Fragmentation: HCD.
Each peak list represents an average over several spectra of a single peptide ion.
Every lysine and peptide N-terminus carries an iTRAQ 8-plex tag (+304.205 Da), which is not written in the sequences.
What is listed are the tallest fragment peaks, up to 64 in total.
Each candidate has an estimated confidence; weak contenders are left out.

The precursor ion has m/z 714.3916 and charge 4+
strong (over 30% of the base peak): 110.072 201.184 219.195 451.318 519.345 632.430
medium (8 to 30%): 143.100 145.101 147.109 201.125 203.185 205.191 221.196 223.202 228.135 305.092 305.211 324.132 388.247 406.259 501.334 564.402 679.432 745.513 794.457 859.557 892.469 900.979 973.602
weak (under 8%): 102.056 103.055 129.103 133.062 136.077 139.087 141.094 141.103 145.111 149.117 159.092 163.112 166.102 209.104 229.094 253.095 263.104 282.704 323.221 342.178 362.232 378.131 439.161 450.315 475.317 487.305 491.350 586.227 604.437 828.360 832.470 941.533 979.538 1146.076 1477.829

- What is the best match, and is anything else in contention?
  1) TLILNNLEFDHADIFDDLK	99%

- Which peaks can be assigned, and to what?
  451.32	y1
519.35	b2
632.43	b3
110.07	H immonium
900.98	b13++
406.26	b1
564.40	y2
745.51	b4
305.21	cleaved tag
794.46	y4
679.43	y3
501.33	b2-H2O
973.60	b6
859.56	b5
324.13	DHA internal
892.47	b13-NH3++
228.14	LN internal
229.09	NN internal
102.06	E immonium
378.13	FDD internal
604.44	a3
491.35	a2
941.53	y5
263.10	FD internal
439.16	DHAD internal
342.18	LNN internal
209.10	HA internal
282.70	y2++
1477.83	b10
1146.08	b17++
253.10	DH internal

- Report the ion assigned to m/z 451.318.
  It is y1 at m/z 451.318: the last residue (K), charge 1+.